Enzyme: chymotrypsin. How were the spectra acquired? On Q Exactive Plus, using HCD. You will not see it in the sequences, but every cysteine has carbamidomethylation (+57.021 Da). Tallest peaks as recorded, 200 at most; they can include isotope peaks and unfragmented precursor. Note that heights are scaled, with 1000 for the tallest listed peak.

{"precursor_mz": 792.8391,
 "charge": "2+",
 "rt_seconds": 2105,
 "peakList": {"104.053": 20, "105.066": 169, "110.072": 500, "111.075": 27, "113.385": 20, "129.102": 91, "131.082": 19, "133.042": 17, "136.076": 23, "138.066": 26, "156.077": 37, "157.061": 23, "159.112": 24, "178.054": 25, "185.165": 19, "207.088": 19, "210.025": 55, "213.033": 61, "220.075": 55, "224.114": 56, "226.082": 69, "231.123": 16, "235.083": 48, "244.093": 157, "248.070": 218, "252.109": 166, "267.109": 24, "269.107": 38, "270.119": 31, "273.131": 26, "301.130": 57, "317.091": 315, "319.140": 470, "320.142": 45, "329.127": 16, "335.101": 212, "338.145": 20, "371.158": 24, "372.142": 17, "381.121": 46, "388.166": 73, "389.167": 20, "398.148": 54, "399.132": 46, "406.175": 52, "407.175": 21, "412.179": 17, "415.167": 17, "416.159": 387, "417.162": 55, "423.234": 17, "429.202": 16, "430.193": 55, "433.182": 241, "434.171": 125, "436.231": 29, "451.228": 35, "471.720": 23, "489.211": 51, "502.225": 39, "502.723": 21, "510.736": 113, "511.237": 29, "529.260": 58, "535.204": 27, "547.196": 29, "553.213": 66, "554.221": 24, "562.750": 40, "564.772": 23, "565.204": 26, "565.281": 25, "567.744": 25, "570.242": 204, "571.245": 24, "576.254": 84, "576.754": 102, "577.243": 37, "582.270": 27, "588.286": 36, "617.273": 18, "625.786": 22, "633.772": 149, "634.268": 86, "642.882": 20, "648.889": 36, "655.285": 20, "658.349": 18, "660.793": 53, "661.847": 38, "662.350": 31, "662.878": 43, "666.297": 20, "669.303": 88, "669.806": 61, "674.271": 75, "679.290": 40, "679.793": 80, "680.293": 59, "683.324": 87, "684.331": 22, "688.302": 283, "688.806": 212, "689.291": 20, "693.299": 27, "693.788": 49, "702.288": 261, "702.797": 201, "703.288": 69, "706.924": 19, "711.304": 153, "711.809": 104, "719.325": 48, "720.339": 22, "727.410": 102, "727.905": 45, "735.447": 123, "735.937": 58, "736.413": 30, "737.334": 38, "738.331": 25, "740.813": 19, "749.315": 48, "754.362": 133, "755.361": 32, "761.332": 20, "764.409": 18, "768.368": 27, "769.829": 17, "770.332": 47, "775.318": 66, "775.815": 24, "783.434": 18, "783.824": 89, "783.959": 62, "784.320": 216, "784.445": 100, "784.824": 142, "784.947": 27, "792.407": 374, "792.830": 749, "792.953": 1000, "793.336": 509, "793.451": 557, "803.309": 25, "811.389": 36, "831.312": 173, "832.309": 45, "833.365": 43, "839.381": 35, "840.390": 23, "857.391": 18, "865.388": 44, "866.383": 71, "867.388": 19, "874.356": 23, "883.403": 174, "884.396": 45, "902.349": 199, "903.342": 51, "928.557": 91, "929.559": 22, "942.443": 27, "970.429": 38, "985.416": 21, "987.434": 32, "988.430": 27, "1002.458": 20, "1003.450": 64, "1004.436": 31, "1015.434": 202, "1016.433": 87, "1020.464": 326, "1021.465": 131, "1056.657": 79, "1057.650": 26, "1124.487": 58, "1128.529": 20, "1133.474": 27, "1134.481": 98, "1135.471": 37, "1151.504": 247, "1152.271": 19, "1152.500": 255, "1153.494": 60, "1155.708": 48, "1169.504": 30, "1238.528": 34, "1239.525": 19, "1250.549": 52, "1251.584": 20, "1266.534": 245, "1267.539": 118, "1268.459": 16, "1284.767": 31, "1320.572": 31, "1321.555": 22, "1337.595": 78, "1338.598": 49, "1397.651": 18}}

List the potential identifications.
SCSVMHEALHNHY
Confidence in the match: 99%

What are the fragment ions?
104.053 → imm M
110.072 → imm H
111.075 → imm H isotope
133.042 → imm C(cam)
136.076 → imm Y
220.075 → a2
224.114 → int HN-28
248.070 → b2
252.109 → int HN
267.109 → int HE
269.107 → int MH
301.130 → y2-18
317.091 → b3-18
319.140 → y2
320.142 → y2 isotope
335.101 → b3
338.145 → int HEA
389.167 → int HNH
398.148 → int MHE
406.175 → a4
407.175 → a4 isotope
416.159 → b7^2+
433.182 → y3
434.171 → b4
436.231 → int ALHN
451.228 → int HEAL
502.225 → y8-17^2+
502.723 → y8-17^2+ isotope
510.736 → y8^2+
511.237 → y8^2+ isotope
547.196 → b5-18
553.213 → y4-17
554.221 → y4-17 isotope
565.204 → b5
567.744 → b10-18^2+
570.242 → y4
571.245 → y4 isotope
576.254 → y9^2+
576.754 → b10^2+
617.273 → y10-17^2+
625.786 → y10^2+
633.772 → b11^2+
660.793 → y11-17^2+
666.297 → y5-17
669.303 → y11^2+
669.806 → y11^2+ isotope
683.324 → y5
684.331 → y5 isotope
693.299 → b12-18^2+
693.788 → b12-17^2+
737.334 → y6-17
738.331 → y6-17 isotope
740.813 → y12-17^2+
749.315 → y12^2+
754.362 → y6
755.361 → y6 isotope
783.824 → parent-18^2+
784.320 → parent-17^2+
784.824 → parent-17^2+ isotope
831.312 → b7
832.309 → b7 isotope
865.388 → y7-18
866.383 → y7-17
867.388 → y7-17 isotope
874.356 → a8
883.403 → y7
902.349 → b8
987.434 → a9
988.430 → a9 isotope
1002.458 → y8-18
1015.434 → b9
1016.433 → b9 isotope
1020.464 → y8
1021.465 → y8 isotope
1134.481 → b10-18
1151.504 → y9
1152.500 → b10
1153.494 → b10 isotope
1266.534 → b11
1267.539 → b11 isotope
1320.572 → y11-17
1337.595 → y11
1338.598 → y11 isotope

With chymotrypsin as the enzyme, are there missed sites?
n = 1; after L9.

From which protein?
Immunoglobulin gamma-1 heavy chain (P0DOX5), residues 426 to 438; the same sequence is also encoded elsewhere (other genes: 3).

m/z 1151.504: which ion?
m/z 1151.504 is assigned as y9, that is, the last 9 residues (MHEALHNHY), charge 1+.